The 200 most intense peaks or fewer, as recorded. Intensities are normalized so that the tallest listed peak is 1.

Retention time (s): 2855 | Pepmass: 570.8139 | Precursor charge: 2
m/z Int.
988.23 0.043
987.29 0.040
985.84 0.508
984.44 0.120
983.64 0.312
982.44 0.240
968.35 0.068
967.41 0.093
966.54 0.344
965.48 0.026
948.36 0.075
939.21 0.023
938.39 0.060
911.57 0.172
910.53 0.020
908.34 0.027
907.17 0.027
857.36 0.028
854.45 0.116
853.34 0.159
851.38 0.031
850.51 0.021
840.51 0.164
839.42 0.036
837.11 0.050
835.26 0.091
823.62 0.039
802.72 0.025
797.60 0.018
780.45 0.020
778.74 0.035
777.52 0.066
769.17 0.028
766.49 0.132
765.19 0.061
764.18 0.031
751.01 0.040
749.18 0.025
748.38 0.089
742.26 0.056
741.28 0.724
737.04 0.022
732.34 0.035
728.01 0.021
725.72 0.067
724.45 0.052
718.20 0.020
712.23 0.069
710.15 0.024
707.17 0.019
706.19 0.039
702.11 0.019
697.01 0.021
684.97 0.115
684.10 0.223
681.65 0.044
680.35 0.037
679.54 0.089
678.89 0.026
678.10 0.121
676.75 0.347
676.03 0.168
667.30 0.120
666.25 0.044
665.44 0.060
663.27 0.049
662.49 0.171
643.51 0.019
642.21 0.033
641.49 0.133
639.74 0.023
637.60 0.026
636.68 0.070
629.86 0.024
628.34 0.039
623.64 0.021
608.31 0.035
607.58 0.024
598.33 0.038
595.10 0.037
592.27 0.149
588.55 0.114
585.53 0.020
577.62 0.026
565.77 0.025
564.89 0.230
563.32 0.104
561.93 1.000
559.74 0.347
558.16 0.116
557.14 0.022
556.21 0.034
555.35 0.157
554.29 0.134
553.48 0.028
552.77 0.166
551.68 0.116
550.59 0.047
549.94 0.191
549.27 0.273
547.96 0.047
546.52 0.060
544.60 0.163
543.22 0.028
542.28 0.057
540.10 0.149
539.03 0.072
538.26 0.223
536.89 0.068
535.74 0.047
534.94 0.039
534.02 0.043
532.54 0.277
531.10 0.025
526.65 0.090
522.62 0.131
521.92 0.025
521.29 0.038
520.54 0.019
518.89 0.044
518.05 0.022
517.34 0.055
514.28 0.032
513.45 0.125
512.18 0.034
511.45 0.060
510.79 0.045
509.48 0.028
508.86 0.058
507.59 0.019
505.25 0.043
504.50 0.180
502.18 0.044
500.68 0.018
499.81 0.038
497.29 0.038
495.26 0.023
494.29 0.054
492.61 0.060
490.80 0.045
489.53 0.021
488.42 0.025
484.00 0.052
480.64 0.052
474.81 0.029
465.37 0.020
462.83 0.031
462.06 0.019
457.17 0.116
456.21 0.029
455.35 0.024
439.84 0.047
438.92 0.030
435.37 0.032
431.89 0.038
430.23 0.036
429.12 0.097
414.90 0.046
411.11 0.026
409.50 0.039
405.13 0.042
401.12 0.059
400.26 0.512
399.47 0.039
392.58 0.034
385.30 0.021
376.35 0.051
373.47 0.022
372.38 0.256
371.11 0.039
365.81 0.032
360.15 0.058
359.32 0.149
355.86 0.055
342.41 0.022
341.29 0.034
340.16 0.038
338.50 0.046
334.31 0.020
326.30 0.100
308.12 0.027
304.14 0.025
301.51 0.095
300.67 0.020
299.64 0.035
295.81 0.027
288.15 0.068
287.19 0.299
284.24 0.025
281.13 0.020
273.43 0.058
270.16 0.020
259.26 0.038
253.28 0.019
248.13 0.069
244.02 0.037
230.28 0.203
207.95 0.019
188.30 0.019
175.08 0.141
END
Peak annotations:
175.08,y1
549.27,y5
840.51,y7
429.12,b2
592.27,b3
679.54,b4
766.49,b5
853.34,b6
966.54,b7
748.38,b5-18
561.93,parent-18^2
430.23,b2+i
680.35,b4+i
967.41,b7+i
Candidates, best first:
* [+229.1629]-AQYSSSLR | near certain
Chemical formula: C46[13C]4H82N13[15N]O16
Precursor error: -0.5 ppm
Backbone bonds with an ion: 7 of 7
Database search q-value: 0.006
From protein: Dynein heavy chain 8 (PAPYR_5947, A0ABQ8ULL9)
Observed mass: 1139.613 Da

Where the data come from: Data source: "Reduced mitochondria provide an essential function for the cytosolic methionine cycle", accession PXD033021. Sample: Paratrimastix pyriformis. Sample conditions: material: cells; tmt channels: differential centrifugation subcellular fractions (LOPIT). Proteolysis: trypsin. Instrument: Orbitrap Fusion (fragmentation by CID). Fragment masses are of low resolution, good to about 0.5 m/z.